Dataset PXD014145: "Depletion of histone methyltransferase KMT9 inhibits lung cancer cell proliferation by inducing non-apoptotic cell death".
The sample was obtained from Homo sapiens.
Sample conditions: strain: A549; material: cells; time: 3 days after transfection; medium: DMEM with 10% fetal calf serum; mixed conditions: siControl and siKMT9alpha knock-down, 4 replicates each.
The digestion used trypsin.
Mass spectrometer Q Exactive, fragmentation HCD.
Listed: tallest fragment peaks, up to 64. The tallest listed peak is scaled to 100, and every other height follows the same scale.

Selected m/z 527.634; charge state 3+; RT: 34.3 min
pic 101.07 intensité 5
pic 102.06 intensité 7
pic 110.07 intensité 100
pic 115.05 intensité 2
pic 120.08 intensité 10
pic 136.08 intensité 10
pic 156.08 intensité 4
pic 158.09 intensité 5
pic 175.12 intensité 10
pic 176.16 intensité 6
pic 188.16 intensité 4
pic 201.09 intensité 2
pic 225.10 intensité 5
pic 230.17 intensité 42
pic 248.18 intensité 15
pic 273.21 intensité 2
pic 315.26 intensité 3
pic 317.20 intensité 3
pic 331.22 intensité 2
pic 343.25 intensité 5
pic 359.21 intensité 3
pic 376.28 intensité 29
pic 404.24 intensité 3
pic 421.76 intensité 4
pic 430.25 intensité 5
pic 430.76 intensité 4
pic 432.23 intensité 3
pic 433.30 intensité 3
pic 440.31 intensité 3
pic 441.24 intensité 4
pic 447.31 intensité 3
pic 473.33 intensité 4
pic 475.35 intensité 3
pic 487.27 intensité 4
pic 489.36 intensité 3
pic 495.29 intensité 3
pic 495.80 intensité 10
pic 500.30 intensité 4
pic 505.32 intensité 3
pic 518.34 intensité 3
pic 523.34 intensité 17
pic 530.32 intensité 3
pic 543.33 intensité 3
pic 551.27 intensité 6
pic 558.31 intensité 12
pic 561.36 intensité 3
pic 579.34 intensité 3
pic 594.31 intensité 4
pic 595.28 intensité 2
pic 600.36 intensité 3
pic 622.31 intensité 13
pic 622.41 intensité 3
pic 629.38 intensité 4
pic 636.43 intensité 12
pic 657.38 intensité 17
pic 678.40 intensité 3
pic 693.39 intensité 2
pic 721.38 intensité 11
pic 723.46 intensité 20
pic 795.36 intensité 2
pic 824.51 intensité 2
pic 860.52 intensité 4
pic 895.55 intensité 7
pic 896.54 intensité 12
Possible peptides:
1) [TMT6plex]-SSM[Oxidation]AVHSLFK[TMT6plex]: near certain
PTMs: a TMT 6/10/11-plex tag on the N-terminus, oxidation on M3 and a TMT 6/10/11-plex tag on K10
Theoretical neutral mass: 1579.8798 Da
Explained intensity: 63%
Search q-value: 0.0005
From protein: CD109 antigen (CD109, Q6YHK3)
Protein's organism: Homo sapiens
Observed mass: 1579.880 Da
Peak identities: H immonium at 110.07 | F immonium at 120.08 | internal HS at 225.10 | cleaved tag at 230.17 | b1 at 317.20 | y1 at 376.28 | b2 at 404.24 | y5-H2O++ at 421.76 | y5++ at 430.76 | b3-CH4SO at 487.27 | y2 at 523.34 | b3 at 551.27 | b4-CH4SO at 558.31 | b9-H2O++ at 594.31 | b4 at 622.31 | y3 at 636.43 | b5-CH4SO at 657.38 | b5 at 721.38 | y4 at 723.46 | y5 at 860.52